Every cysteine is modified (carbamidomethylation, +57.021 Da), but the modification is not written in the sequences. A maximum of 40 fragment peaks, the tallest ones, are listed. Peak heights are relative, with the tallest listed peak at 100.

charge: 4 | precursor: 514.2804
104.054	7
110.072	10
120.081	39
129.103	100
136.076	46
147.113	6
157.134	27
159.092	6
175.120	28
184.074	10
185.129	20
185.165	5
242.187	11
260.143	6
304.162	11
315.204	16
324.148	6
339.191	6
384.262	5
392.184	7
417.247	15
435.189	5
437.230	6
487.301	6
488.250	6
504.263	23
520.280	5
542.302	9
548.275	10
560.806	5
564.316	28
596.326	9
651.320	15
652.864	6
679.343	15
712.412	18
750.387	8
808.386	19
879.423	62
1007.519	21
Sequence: MKLDYVLALKAEDFLER
Match confidence: confident
Lower-ranked matches: none
Molecular formula: C94H152N22O27S | Precursor mass error: +0.3 ppm | Matched intensity: 67% | Cleavages seen: 14 of 16 | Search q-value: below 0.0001 | Protein: 40S ribosomal protein S9 (un-16, Q7SDY7) | Position in protein: 89-105
Peak identities: y1 = 175.12 | y2 = 304.16 | y3 = 417.25 | y4 = 564.32 | y5 = 679.34 | y6 = 808.39 | y7 = 879.42 | y8 = 1007.52 | y8^2 = 504.26 | y9^2 = 560.81 | y10^2 = 596.33 | y11^2 = 652.86 | b2 = 260.14 | b4 = 488.25 | b5 = 651.32 | b6 = 750.39 | internal LA-CO = 157.13 | internal LA = 185.13 | internal KL = 242.19 | internal ALKA = 384.26 | internal LDY = 392.18 | internal KLDY = 520.28 | imm(M) = 104.05 | imm(F) = 120.08 | imm(Y) = 136.08

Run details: The sample comes from Neurospora crassa. Sample details: strain: FGSC 2489; genotype: wild type; medium: Vogel's salts, pre-grown on 2% sucrose; treatment: D-xylose; dose: 2 mM; time: 2 minute. Proteins were subjected to digestion with trypsin. For these measurements the instrument was Q Exactive.